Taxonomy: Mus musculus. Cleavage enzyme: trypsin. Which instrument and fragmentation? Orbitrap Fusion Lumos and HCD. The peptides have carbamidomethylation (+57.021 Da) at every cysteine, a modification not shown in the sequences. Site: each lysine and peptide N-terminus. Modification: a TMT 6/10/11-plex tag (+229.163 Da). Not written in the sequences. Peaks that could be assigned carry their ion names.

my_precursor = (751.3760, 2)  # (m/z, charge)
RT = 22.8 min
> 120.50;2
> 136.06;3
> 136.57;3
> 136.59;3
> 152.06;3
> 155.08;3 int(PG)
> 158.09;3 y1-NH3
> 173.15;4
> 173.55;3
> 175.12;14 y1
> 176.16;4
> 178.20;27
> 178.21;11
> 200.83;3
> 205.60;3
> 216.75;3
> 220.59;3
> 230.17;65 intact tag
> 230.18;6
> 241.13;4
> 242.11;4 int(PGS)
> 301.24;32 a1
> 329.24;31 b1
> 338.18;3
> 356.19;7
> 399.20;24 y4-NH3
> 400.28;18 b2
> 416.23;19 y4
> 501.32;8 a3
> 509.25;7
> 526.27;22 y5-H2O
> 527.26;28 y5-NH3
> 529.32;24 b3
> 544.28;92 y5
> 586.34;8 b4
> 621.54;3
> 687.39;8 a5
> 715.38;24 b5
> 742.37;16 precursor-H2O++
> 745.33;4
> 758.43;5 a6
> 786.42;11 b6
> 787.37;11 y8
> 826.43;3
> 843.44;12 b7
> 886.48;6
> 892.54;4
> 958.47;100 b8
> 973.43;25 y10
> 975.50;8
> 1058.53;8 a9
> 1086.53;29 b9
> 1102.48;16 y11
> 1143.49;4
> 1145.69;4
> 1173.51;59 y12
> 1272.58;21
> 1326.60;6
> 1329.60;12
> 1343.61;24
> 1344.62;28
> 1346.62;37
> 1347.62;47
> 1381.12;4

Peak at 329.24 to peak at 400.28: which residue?
The residue mass of alanine (A) is 71.04, which matches the gap of 71.04.

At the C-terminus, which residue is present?
R = arginine.

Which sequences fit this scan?
VAEGEAGDQPGSR - 0.99